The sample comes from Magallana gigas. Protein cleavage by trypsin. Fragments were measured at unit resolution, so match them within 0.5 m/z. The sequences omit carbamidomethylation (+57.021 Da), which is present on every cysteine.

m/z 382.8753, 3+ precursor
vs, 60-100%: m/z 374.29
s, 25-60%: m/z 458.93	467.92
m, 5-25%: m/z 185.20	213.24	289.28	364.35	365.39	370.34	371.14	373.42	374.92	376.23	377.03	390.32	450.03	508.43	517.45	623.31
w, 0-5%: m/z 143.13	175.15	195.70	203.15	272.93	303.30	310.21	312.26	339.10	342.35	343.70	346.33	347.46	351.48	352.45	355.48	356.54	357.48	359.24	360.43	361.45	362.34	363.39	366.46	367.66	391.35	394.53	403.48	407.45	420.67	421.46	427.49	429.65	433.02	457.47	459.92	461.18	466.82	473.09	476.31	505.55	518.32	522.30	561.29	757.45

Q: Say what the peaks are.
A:
175.15,y(1) +R
289.28,y(3) +GG
390.32,y(4) +T
467.92,y(9)^2
517.45,y(10)^2 +V
213.24,b(2) +LV
342.35,b(3) +E
757.45,b(7)
185.20,a(2)
377.03,parent-18^3
391.35,y(4) iso1

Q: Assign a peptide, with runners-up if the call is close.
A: LVEKDTATGGR (confidence 0.99)

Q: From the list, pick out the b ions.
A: b2, b3 and b7.

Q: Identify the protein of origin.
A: Small ribosomal subunit protein eS19 (A0A8W8L2H8), residues 489 to 499 (shared; other genes: 7).

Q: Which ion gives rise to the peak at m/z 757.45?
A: What appears at m/z 757.45 is b(7), namely the first 7 residues (LVEKDTA), charge 1+.

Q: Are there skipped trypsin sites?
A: Count: 1. Location: after K4.